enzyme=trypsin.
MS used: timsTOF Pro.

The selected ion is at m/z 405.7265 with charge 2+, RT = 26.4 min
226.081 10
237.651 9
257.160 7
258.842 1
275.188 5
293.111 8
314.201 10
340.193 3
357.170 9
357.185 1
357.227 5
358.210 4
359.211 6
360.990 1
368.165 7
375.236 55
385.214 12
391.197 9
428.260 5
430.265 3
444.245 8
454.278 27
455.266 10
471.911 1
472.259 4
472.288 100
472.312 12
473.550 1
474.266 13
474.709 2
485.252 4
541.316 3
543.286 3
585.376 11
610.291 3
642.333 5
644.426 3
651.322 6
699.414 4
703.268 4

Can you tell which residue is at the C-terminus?
R, arginine.

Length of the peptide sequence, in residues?
Length: 7 residues.

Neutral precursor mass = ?
The value is 809.438 Da, the product of (m/z − 1.00728) and 2.

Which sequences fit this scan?
[Gln->pyro-Glu]-QNLPTVR - very strong

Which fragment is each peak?
226.08 b2 | 257.16 y2-NH3 | 357.23 y3-H2O | 358.21 y3-NH3 | 375.24 y3 | 454.28 y4-H2O | 455.27 y4-NH3 | 472.29 y4 | 585.38 y5 | 699.41 y6

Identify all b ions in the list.
b2.

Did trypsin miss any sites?
None.

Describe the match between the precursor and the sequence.
Referenced to the computed m/z of 405.7271, the error is -1.4 ppm.